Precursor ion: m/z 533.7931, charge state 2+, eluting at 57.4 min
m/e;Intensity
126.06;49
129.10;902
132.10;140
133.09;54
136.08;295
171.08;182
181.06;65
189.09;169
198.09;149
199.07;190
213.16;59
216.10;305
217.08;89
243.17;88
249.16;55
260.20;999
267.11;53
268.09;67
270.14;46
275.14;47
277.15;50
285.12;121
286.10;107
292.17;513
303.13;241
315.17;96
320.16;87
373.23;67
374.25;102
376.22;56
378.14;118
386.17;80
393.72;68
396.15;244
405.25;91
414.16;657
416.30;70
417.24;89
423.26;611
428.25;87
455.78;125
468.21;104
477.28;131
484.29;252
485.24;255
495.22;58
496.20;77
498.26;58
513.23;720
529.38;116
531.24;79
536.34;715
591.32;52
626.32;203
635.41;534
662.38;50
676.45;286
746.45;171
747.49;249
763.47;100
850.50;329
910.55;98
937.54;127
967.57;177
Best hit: ESSQVLYKL [0.99]
Elemental formula: C48H79N11O16; Monoisotopic mass: 1065.5706 Da; Precursor error: +1.0 ppm; Share of listed intensity explained: 65%; Source protein: tRNA (32-2'-O)-methyltransferase regulator THADA (THADA, Q6YHU6); Precursor neutral mass: 1065.572 Da
Peak annotations: y1 132.10, Y immonium 136.08, a2 189.09, internal-SQ-H2O 198.09, b2-H2O 199.07, internal-VL 213.16, internal-SQ 216.10, b2 217.08, y2-NH3 243.17, internal-LY-CO 249.16, y2 260.20, internal-LY 277.15, internal-SSQ-H2O 285.12, b3-H2O 286.10, internal-YK 292.17, internal-SSQ 303.13, internal-SQV 315.17, internal-VLY 376.22, y3-H2O 405.25, b4-H2O 414.16, y7-NH3^2+ 417.24, y3 423.26, internal-SQVL 428.25, b5-H2O 513.23, b5 531.24, y4 536.34, b6-H2O 626.32, y5 635.41, y6-NH3 746.45, y6 763.47, y7 850.50, y8 937.54

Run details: The sample material stems from Homo sapiens. The sample: extract: HLA-I bound peptides (immunoprecipitation). Enzyme: none (no digestion step). Measured on Orbitrap Fusion Lumos (HCD).